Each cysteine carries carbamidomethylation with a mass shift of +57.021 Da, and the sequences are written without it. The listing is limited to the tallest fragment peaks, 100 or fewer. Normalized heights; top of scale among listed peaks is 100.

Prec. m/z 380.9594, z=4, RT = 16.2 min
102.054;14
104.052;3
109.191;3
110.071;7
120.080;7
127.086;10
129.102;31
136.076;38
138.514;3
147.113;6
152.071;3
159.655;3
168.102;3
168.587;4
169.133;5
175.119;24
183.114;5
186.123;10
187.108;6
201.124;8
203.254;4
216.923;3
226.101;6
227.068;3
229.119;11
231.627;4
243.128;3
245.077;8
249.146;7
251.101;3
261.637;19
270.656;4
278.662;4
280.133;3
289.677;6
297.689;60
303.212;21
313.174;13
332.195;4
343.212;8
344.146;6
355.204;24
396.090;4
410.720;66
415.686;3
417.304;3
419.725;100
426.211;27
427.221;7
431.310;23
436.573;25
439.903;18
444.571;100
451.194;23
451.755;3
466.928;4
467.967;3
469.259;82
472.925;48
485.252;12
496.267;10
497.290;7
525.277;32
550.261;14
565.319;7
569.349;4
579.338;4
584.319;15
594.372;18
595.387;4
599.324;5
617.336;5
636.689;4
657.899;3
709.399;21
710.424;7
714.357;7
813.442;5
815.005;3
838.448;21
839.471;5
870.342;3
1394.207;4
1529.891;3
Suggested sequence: NVRDVVEDYKKR
Match confidence: 0.99
Elemental formula: C65H109N21O21
Mass error: -1.4 ppm
Explained intensity: 53%
Backbone bonds with an ion: 9 of 11
Source protein: Keratin, type II cytoskeletal 71 (KRT71, Q3SY84)
Position in protein: 208-219
Order not fixed by the main ion series: N1-V2, R3-D4
Peaks accounted for: 175.119: y1, 303.212: y2, 431.310: y3, 594.372: y4, 297.689: y4^2+, 709.399: y5, 355.204: y5^2+, 838.448: y6, 419.725: y6^2+, 469.259: y7^2+, 313.174: y7^3+, 436.573: y10^3+, 485.252: b4, 243.128: b4^2+, 584.319: b5, 410.720: y6-H2O^2+, 186.123: a2, 201.124: VE-CO internal, 227.068: ED-H2O internal, 229.119: VE internal, 245.077: ED internal, 344.146: VED internal, 102.054: Imm-E, 136.076: Imm-Y

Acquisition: The sample comes from Homo sapiens. Proteolysis: trypsin. Fragmentation by HCD.